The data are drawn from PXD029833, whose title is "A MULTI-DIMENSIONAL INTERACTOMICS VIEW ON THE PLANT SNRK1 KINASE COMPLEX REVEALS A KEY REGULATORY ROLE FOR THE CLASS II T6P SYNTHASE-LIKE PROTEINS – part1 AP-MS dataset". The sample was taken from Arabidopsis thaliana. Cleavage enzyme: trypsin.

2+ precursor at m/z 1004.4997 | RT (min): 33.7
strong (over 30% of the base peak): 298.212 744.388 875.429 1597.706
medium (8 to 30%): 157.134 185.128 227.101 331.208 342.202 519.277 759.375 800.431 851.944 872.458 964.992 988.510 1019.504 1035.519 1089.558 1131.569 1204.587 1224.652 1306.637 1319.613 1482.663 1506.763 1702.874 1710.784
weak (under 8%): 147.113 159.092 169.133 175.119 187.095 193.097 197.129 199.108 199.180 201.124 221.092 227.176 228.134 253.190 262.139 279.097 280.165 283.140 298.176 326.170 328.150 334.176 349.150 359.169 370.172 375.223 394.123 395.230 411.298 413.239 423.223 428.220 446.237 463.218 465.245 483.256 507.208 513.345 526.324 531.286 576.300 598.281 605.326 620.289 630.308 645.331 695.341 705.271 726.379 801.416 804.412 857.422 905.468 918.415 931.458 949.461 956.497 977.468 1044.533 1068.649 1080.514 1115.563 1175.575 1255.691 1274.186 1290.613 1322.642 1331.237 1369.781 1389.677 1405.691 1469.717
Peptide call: AILLDYDDTLMPQGSIDK - high
Modified residues: none; Chemical formula: C88H142N20O31S; Monoisotopic mass: 2006.9871 Da; Error: -1.1 ppm; Backbone bonds with an ion: 14 of 17; Observed mass: 2006.985 Da
Peak labels:
- 147.113: y1
- 262.139: y2
- 375.223: y3
- 519.277: y5
- 744.388: y7
- 875.429: y8
- 988.510: y9
- 1089.558: y10
- 1204.587: y11
- 1319.613: y12
- 1482.663: y13
- 1597.706: y14
- 1710.784: y15
- 185.128: b2
- 298.212: b3
- 411.298: b4
- 526.324: b5
- 804.412: b7
- 630.308: y6-NH3
- 726.379: y7-H2O
- 857.422: y8-H2O
- 1115.563: b10-H2O
- 157.134: a2
- 199.180: int IL-CO
- 201.124: int SI
- 227.176: int IL
- 279.097: int DY
- 283.140: int PQG
- 342.202: int LLD
- 370.172: int PQGS
- 394.123: int DYD
- 483.256: int PQGSI
- 507.208: int LDYD
- 598.281: int PQGSID